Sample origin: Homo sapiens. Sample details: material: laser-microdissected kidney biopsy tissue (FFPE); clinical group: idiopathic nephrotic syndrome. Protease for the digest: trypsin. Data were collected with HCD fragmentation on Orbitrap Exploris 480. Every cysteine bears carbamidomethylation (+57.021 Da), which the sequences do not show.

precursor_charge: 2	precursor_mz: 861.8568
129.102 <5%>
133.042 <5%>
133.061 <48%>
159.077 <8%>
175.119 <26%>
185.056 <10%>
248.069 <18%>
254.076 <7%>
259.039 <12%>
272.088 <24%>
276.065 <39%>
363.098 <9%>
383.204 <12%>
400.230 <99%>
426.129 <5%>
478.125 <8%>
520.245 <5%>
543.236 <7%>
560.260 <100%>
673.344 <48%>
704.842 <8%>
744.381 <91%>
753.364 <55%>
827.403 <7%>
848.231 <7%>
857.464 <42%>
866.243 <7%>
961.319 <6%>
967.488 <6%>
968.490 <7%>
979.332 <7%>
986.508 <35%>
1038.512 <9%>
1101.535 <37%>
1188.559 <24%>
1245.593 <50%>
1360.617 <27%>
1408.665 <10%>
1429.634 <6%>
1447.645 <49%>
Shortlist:
#1 DCSDGSDELALCPQR (0.99)
Modifications: only the fixed ones
Elemental formula: C66H107N21O29S2
Monoisotopic mass: 1721.6985 Da
Error: +0.3 ppm
Matched intensity: 78%
Source protein: Low-density lipoprotein receptor-related protein 2 (LRP2, P98164)
Protein's organism: Homo sapiens
Neutral mass: 1721.699 Da
Order taken from the database: D1-C2, P13-Q14
Fragment annotation: imm C(cam) 133.042 | y1 175.119 | a2 248.069 | b2 276.065 | b3 363.098 | y3-17 383.204 | y3 400.230 | b4 478.125 | y4-17 543.236 | y4 560.260 | y5 673.344 | y6 744.381 | b8-18 848.231 | y7 857.464 | b8 866.243 | b9-18 961.319 | y8-18 968.490 | b9 979.332 | y8 986.508 | y9 1101.535 | y10 1188.559 | y11 1245.593 | y12 1360.617 | y13-18 1429.634 | y13 1447.645